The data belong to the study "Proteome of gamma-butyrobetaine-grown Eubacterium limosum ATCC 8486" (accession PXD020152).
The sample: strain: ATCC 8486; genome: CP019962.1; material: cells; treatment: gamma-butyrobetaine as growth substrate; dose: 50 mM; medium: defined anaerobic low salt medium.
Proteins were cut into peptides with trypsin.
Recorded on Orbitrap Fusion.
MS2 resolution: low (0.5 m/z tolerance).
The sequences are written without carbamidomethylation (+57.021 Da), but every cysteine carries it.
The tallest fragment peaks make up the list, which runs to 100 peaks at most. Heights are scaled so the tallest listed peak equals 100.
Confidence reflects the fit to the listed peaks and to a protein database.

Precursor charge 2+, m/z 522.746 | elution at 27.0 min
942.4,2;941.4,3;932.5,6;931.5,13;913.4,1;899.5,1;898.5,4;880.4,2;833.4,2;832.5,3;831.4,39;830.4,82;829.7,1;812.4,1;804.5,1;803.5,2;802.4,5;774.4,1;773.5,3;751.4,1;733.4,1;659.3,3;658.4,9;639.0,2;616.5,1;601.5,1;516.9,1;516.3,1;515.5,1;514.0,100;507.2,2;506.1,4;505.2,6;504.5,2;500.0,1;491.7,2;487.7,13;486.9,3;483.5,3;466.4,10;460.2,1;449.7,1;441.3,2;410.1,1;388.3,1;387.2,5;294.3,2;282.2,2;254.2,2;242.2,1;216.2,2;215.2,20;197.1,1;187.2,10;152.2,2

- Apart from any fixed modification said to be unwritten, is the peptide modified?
  No.

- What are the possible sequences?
    LTGDGCFFK | very strong, 99%

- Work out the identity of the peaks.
  187.2 = a2 | 215.2 = b2 | 294.3 = y2 | 466.4 = y8(2+) | 514.0 = prec-18(2+) | 658.4 = y5 | 659.3 = y5 iso1 | 773.5 = y6 | 774.4 = y6 iso1 | 830.4 = y7 | 831.4 = y7 iso1 | 880.4 = b8-18 | 898.5 = b8 | 899.5 = b8 iso1 | 931.5 = y8 | 932.5 = y8 iso1

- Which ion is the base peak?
  Identity of m/z 514.0: prec-18(2+) - the whole peptide after loss of water.